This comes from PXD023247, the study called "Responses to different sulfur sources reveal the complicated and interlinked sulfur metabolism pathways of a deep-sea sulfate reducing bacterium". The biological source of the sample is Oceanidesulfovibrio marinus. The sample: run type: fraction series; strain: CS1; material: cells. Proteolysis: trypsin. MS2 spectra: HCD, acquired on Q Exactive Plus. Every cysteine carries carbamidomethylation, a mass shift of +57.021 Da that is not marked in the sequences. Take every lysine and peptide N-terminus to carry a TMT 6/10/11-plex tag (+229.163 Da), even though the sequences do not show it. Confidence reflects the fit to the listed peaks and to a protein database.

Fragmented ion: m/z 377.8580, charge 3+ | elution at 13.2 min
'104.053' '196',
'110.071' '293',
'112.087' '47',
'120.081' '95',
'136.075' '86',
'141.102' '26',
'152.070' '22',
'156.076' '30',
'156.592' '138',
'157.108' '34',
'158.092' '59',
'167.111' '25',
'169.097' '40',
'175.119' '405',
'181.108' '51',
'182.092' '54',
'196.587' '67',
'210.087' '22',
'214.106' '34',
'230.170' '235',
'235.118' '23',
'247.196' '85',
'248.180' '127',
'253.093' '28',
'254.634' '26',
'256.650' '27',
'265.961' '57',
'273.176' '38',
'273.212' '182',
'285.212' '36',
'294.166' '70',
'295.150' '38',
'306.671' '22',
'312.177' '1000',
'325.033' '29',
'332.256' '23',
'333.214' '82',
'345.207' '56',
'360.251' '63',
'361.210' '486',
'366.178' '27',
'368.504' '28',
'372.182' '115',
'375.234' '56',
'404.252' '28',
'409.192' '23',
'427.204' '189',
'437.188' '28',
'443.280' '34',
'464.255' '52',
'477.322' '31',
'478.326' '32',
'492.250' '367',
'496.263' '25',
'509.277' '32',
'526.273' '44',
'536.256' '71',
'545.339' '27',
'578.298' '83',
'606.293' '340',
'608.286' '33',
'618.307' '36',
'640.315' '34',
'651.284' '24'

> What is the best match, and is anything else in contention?
#1 MMNVDHR (prob. 99%)

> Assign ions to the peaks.
104.053 → imm. M
110.071 → imm. H
112.087 → imm. R-NH3
156.592 → y2²⁺
157.108 → y1-H2O
158.092 → y1-NH3
175.119 → y1
214.106 → y3²⁺
230.170 → whole tag
253.093 → int. DH
254.634 → y4-H2O²⁺
294.166 → y2-H2O
295.150 → y2-NH3
312.177 → y2
333.214 → a1
361.210 → b1
372.182 → prec-NH3³⁺
409.192 → y3-H2O
427.204 → y3
464.255 → a2
492.250 → b2
526.273 → y4
578.298 → a3
606.293 → b3
640.315 → y5

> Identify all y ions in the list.
y1, y2, y3, y4 and y5.